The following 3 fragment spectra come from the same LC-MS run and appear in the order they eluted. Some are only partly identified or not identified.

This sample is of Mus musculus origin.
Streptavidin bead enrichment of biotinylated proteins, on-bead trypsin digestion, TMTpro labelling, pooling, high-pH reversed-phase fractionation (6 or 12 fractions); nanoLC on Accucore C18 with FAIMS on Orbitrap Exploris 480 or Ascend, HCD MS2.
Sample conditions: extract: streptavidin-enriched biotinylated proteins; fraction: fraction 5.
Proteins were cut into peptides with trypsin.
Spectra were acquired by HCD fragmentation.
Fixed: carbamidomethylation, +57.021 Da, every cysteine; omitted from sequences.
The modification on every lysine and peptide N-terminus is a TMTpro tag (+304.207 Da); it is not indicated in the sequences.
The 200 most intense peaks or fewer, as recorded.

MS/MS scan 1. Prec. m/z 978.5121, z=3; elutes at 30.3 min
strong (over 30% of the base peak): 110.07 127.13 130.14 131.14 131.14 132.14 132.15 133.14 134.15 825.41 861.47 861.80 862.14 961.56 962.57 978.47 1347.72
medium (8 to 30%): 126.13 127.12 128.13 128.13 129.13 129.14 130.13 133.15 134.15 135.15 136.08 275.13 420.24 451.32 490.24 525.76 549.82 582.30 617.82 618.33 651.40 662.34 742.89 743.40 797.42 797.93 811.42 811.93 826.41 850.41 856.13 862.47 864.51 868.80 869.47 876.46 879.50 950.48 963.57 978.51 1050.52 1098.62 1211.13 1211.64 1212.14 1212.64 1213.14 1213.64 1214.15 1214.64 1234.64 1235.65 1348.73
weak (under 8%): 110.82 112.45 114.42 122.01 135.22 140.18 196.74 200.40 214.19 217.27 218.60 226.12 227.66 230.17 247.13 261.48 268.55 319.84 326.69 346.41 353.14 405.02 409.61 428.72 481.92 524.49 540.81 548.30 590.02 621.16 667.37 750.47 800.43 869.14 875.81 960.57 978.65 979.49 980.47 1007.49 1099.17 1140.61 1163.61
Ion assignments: no ion series assigned
Match: not identified

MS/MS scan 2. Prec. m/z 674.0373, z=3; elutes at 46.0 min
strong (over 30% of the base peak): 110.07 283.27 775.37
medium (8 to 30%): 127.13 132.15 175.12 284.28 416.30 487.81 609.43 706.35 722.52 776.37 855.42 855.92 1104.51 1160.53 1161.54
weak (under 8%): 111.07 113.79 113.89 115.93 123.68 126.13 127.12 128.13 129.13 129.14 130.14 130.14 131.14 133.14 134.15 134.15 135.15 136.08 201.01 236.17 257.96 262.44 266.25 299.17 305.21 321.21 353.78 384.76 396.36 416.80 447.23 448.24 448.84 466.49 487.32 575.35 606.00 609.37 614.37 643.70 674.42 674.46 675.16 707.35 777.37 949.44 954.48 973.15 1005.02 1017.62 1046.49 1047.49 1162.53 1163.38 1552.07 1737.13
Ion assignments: no ion series assigned
Match: unassigned

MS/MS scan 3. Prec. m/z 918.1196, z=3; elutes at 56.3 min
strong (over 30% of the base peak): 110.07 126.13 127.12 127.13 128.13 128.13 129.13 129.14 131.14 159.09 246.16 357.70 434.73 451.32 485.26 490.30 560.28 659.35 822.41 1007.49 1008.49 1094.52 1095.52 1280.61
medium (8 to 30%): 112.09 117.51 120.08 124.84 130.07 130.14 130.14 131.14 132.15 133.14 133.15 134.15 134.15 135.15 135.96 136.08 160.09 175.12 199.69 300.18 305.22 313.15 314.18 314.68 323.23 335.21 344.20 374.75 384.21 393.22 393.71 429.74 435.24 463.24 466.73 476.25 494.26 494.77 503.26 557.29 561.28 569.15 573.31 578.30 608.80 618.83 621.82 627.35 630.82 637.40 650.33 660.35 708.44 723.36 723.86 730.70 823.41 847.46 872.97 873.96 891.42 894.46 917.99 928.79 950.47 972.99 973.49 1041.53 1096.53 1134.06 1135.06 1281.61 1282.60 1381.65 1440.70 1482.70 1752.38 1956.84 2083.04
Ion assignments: no ion series assigned
Match: no peptide assigned